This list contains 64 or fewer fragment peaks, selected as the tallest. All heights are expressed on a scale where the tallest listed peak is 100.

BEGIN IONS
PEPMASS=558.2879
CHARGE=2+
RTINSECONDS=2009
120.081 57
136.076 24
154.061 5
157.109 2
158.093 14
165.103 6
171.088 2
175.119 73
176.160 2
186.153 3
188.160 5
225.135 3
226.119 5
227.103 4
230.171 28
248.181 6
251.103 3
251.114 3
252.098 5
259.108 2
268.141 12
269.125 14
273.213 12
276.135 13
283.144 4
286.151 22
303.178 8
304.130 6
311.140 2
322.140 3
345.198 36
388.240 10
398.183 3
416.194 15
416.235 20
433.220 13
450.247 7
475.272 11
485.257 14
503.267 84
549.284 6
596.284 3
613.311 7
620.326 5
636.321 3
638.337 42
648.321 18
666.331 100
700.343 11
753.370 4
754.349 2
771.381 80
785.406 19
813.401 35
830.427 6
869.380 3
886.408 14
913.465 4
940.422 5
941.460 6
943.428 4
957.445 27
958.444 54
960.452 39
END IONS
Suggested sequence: (tmt)-DASYFQR (near certain, 99%)
Molecular formula: C47[13C]4H75N12[15N]O15; Theoretical neutral mass: 1114.5610 Da; Explained intensity: 75%; Backbone bonds with an ion: 6 of 6; Protein: GEO05642p1 (wrm1, Q9VS49); Order taken from the database: none
Annotated peaks: 120.081 (imm F) | 136.076 (imm Y) | 157.109 (y1-H2O) | 158.093 (y1-NH3) | 175.119 (y1) | 230.171 (intact tag) | 251.103 (internal SY) | 276.135 (internal FQ) | 283.144 (internal YF-CO) | 286.151 (y2-NH3) | 303.178 (y2) | 304.130 (internal ASY-H2O) | 311.140 (internal YF) | 322.140 (internal ASY) | 345.198 (b1) | 388.240 (a2) | 416.235 (b2) | 433.220 (y3-NH3) | 450.247 (y3) | 475.272 (a3) | 485.257 (b3-H2O) | 503.267 (b3) | 549.284 (prec-H2O 2+) | 596.284 (y4-NH3) | 613.311 (y4) | 638.337 (a4) | 648.321 (b4-H2O) | 666.331 (b4) | 700.343 (y5) | 753.370 (y6-H2O) | 754.349 (y6-NH3) | 771.381 (y6) | 785.406 (a5) | 813.401 (b5) | 913.465 (a6) | 941.460 (b6)

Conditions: Sample organism: Drosophila melanogaster. Recorded for this sample: run type: fraction series; strain: w1118; material: thorax (skeletal muscle), male; mixed conditions: age 1 week and 8 weeks; fraction: 15. The proteins had been digested by trypsin. Spectra were acquired by HCD fragmentation; the instrument was Orbitrap Fusion.